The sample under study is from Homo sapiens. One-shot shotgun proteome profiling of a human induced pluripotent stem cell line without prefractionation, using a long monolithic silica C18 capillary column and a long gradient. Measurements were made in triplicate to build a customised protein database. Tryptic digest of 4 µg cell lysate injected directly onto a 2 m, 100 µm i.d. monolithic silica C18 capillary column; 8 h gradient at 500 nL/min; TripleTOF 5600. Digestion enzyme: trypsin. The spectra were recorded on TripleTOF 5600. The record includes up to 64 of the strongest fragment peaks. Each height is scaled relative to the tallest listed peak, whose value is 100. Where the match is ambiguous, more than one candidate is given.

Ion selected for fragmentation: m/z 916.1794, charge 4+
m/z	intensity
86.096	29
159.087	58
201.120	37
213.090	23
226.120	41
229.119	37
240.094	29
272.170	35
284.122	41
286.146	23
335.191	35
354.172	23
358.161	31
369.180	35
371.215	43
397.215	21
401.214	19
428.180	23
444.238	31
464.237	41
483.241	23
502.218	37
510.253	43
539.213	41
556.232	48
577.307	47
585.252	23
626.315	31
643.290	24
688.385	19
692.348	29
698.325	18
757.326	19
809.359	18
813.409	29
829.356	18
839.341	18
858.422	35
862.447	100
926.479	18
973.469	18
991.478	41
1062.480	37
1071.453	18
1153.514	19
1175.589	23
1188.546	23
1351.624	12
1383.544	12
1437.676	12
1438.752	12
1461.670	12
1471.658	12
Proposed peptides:
  VEGFLSPQQSDPDAMNLWIPSSSLAEGIDLETSK, probability 90%
Mods: none; Elemental formula: C160H249N39O57S; Cleavages seen: 11 of 33; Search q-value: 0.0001; Protein: Lysine-specific demethylase 3B (KDM3B, Q7LBC6); Position in protein: 955-988; Residues the ladder does not order: V1-E2, G3-Q8, Q9-D11, P12-A14, M15-S23, L24-A25, G27-I28, T32-K34
Fragment matches: 335.191 y3; 464.237 y4; 577.307 y5; 692.348 y6; 862.447 y8; 991.478 y9; 1175.589 y11; 229.119 b2; 858.422 b8; 1188.546 b11; 1471.658 b14; 973.469 y9-H2O; 201.120 a2; 284.122 int PDA; 358.161 int DLE; 556.232 int PQQSD; 86.096 Imm-L/I